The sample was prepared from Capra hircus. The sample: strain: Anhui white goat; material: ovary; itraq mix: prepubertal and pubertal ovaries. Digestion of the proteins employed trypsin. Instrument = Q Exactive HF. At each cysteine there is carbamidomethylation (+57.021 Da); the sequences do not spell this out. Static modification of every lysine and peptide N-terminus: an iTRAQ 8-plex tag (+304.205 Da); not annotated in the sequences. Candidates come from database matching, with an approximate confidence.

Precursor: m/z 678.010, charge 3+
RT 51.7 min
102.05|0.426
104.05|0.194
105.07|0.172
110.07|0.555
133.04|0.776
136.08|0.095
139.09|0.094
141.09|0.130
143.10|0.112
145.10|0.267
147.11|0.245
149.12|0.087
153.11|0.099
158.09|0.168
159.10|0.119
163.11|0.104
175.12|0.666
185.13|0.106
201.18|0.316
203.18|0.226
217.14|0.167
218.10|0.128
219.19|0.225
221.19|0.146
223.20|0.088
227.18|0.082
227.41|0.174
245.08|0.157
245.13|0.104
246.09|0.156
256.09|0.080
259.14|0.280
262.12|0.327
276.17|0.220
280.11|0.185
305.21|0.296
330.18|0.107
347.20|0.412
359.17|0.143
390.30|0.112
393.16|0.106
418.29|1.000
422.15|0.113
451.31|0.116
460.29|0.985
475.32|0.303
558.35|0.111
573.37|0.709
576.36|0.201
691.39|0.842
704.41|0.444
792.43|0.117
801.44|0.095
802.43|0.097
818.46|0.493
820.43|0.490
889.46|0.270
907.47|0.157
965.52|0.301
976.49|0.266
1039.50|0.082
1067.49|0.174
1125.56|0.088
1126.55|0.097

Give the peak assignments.
175.12 y1 +R, 276.17 y2 +T, 347.20 y3 +A, 460.29 y4 +L, 573.37 y5 +I, 704.41 y6 +M, 818.46 y7 +N, 965.52 y8 +F, 1125.56 y9 +C, 418.29 b1 +L, 475.32 b2 +G, 576.36 b3 +T, 691.39 b4 +D, 820.43 b5 +E, 907.47 b6 +S, 1067.49 b7 +C, 158.09 y1-NH3, 259.14 y2-NH3, 330.18 y3-NH3, 801.44 y7-NH3, 558.35 b3-H2O, 802.43 b5-H2O, 889.46 b6-H2O, 390.30 a1, 1039.50 a7, 185.13 int LA, 217.14 int MI-CO, 218.10 int NM-CO, 227.18 int IL, 245.08 int DE, 245.13 int MI, 246.09 int NM, 262.12 int FN, 359.17 int NMI, 393.16 int FNM, 422.15 int CFN, 102.05 immonium E, 104.05 immonium M, 133.04 immonium C(cam), 1126.55 y9 isotope

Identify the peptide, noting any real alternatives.
1. LGTDESCFNMILATR - very strong, 99%

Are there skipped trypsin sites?
It has none.

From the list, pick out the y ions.
y1, y2, y3, y4, y5, y6, y7, y8 and y9.

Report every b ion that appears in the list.
b1, b2, b3, b4, b5, b6 and b7.